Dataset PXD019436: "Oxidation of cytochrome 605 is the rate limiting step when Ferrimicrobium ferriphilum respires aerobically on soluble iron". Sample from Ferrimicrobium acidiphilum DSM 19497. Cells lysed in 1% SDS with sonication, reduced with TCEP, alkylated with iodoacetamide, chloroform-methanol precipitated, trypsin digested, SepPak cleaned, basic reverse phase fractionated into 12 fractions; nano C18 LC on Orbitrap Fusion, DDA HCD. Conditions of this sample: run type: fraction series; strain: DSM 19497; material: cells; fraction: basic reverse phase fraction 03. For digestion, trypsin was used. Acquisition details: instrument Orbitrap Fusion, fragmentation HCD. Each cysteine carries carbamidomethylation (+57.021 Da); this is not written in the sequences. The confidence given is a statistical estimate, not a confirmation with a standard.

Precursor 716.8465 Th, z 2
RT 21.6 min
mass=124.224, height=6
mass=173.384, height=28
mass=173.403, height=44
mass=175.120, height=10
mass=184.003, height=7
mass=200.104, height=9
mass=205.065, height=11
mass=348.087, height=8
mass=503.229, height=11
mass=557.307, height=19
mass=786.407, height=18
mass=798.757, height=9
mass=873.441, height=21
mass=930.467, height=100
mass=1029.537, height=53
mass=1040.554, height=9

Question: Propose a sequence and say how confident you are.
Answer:
1. GM[+15.9949]AQVGSASAPAVDR - high, 99%

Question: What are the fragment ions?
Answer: 175.120: y1+, 200.104: int AQ, 205.065: b2+, 503.229: b5+, 557.307: y5+, 786.407: y8+, 873.441: y9+, 930.467: y10+, 1029.537: y11+

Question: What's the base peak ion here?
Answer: m/z 930.467 is y10+: the last 10 residues (GSASAPAVDR), charge 1+.

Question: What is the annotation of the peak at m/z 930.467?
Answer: m/z 930.467 is due to y10+, that is, the last 10 residues (GSASAPAVDR), charge 1+.

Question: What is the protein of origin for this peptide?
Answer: Dihydroxy-acid dehydratase (ilvD, A0A0D8FWM1), residues 216 to 230.